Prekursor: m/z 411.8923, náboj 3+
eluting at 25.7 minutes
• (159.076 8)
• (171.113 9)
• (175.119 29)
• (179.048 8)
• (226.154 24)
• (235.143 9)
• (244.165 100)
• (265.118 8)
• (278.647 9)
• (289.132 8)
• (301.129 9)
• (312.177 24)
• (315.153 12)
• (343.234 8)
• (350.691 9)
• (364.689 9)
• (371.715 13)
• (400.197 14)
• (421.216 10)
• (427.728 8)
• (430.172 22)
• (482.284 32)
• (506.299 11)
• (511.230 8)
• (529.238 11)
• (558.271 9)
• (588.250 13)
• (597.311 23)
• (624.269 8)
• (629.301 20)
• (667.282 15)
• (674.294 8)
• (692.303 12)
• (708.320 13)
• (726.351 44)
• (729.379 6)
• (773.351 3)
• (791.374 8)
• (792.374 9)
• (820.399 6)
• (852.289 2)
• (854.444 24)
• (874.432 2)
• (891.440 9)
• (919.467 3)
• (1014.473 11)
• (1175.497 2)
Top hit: AKEYHVYVPK - 99%
Backbone bonds with an ion: 5 of 9
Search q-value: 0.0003
Precursor neutral mass: 1232.655 Da
Order taken from the database: A1-Y4, P9-K10
Marked peaks:
226.154  y_2-H2O
244.165  y_2
315.153  b_5++
343.234  y_3
364.689  b_6++
371.715  y_6++
400.197  YHV internal
430.172  EYH internal
506.299  y_4
529.238  EYHV internal
629.301  b_5
891.440  b_7

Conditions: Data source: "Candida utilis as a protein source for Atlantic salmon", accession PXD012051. Sample: Salmo salar. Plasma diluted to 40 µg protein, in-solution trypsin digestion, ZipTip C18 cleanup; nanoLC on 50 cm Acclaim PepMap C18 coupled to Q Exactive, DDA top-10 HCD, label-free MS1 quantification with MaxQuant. Sample details: material: blood plasma. Protease used: trypsin. MS/MS acquired on Q Exactive.